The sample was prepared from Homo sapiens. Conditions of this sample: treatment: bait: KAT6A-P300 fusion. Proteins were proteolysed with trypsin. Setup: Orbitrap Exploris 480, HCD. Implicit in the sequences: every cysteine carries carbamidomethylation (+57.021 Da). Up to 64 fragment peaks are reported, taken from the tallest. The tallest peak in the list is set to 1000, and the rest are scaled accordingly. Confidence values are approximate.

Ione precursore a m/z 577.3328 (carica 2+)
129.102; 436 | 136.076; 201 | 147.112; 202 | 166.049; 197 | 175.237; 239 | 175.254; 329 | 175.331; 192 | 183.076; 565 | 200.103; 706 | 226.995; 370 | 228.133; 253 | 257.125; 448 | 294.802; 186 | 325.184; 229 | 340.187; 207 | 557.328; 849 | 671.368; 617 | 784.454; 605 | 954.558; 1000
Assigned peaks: 129.102 y1-H2O | 147.112 y1 | 183.076 b2-NH3 | 200.103 b2 | 228.133 IN internal | 257.125 b3 | 325.184 INP internal | 340.187 PIE internal | 557.328 y5 | 671.368 y6 | 784.454 y7 | 954.558 y9
Proposed peptide: AQGIINPIEAK (0.99)
Modifications: none; Chemical formula: C51H88N14O16; Calculated mass: 1152.6503 Da; Share of listed intensity explained: 78%; Backbone bonds with an ion: 6 of 10; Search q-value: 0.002; From protein: Tuftelin-interacting protein 11 (TFIP11, Q9UBB9); Taxon: Homo sapiens; Peptide ends: one end was not made by the enzyme; Residues the ladder does not order: A1-Q2, P7-A10